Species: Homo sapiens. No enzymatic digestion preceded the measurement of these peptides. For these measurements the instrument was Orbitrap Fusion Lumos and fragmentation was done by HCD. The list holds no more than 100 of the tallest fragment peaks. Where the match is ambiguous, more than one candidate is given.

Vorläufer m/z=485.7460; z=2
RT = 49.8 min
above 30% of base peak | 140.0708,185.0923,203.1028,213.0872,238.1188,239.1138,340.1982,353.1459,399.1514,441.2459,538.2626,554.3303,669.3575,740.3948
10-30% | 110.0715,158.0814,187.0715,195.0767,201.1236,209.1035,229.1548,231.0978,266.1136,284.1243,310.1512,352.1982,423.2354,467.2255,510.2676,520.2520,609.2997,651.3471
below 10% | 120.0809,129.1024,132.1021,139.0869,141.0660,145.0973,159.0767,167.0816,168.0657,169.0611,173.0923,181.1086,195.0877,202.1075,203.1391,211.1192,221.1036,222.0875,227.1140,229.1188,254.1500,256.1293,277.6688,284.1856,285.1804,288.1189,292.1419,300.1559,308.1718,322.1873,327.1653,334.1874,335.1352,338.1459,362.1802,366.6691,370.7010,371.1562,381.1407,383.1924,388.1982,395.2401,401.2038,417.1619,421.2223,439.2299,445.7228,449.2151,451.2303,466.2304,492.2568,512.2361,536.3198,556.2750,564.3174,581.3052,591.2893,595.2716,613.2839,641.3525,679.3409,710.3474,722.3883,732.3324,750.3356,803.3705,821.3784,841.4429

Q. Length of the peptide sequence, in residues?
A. 9 residues in total.

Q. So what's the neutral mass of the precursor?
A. 969.477 Da; that is (m/z − 1.00728) times 2.

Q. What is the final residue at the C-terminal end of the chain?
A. The residue is leucine or isoleucine (L/I).

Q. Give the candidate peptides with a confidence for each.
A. ETADITHAL
Confidence: 0.99
Other candidates: none

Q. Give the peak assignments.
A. 110.0715: immonium H; 132.1021: y1; 145.0973: TA-28 internal; 159.0767: AD-28 internal; 173.0923: TA internal; 181.1086: HA-28 internal; 187.0715: AD internal; 201.1236: DI-28 internal; 203.1028: a2; 203.1391: y2; 209.1035: HA internal; 211.1192: TH-28 internal; 213.0872: b2-18; 221.1036: TH-18 internal; 229.1188: DI internal; 231.0978: b2; 239.1138: TH internal; 277.6688: y5^2; 284.1243: b3-18; 288.1189: TAD internal; 292.1419: THA-18 internal; 300.1559: ADI internal; 310.1512: THA internal; 322.1873: y3-18; 334.1874: ITH-18 internal; 340.1982: y3; 352.1982: ITH internal; 370.7010: y7^2; 399.1514: b4-18; 401.2038: TADI internal; 417.1619: b4; 421.2223: y8^2; 423.2354: y4-18; 441.2459: y4; 467.2255: DITH internal; 512.2361: b5-18; 536.3198: y5-18; 554.3303: y5; 613.2839: b6-18; 651.3471: y6-18; 669.3575: y6; 722.3883: y7-18; 740.3948: y7; 750.3356: b7-18; 821.3784: b8-18; 841.4429: y8

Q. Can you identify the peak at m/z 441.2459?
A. Assignment for m/z 441.2459: y4, i.e. the last 4 residues (THAL), charge 1+.

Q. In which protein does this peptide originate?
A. Rab3 GTPase-activating protein catalytic subunit (RAB3GAP1, Q15042), residues 356 to 364.

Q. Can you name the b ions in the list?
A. b2 and b4.

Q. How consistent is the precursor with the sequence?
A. The theoretical m/z is 485.7456, which gives an error of +0.7 ppm.